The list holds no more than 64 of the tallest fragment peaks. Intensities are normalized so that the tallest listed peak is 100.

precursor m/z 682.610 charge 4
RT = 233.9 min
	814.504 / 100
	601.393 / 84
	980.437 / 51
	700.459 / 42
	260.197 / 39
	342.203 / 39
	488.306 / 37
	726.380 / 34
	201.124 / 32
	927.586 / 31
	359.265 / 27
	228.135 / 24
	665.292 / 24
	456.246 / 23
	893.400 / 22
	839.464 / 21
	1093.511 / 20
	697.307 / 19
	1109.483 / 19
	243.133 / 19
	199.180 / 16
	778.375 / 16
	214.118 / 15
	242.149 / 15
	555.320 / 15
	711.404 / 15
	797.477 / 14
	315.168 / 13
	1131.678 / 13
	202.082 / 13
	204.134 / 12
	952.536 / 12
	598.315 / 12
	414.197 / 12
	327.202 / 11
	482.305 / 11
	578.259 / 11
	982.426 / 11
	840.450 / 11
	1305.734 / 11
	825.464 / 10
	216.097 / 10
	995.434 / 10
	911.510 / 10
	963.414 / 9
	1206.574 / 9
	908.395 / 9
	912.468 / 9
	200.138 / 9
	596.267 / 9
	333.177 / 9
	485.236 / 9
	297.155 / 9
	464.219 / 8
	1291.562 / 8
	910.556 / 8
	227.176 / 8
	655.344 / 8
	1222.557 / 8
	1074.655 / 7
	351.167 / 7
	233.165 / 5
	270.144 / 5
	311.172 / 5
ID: GASIAHC(+57.02)PNSNLSLSSGFLNVLEVLK - 0.99
Modified residues: carbamidomethylation on C7; Monoisotopic mass: 2726.4062 Da; Intensity explained: 60%; Cleavages seen: 16 of 25; Protein match: Guanine deaminase (GDA, Q9Y2T3); Residues: 295-320; Protein's organism: Homo sapiens; Precursor neutral mass: 2726.411 Da
Matched peaks: int(NL-CO) at 200.138, int(SI) at 201.124, int(NS) at 202.082, int(NV) at 214.118, b_3 at 216.097, int(NL) at 228.135, int(LE) at 243.133, y_2 at 260.197, int(SNL-H2O) at 297.155, b_4-H2O at 311.172, int(SNL) at 315.168, int(LNV) at 327.202, int(VLE) at 342.203, y_3 at 359.265, int(NVLE) at 456.246, y_4 at 488.306, y_5 at 601.393, b_7 at 697.307, y_6 at 700.459, y_7-NH3 at 797.477, y_7 at 814.504, b_9 at 908.395, y_8-NH3 at 910.556, y_8 at 927.586, b_10 at 995.434, y_9 at 1074.655, b_11 at 1109.483, y_10 at 1131.678, b_12 at 1222.557, y_12 at 1305.734

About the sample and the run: Species sampled: Homo sapiens. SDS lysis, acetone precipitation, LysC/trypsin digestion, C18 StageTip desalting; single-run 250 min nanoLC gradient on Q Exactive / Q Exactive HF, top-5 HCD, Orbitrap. Sample conditions: material: cell line; strain: JHOS4. Digestion of the proteins employed trypsin. Fragmentation technique: HCD.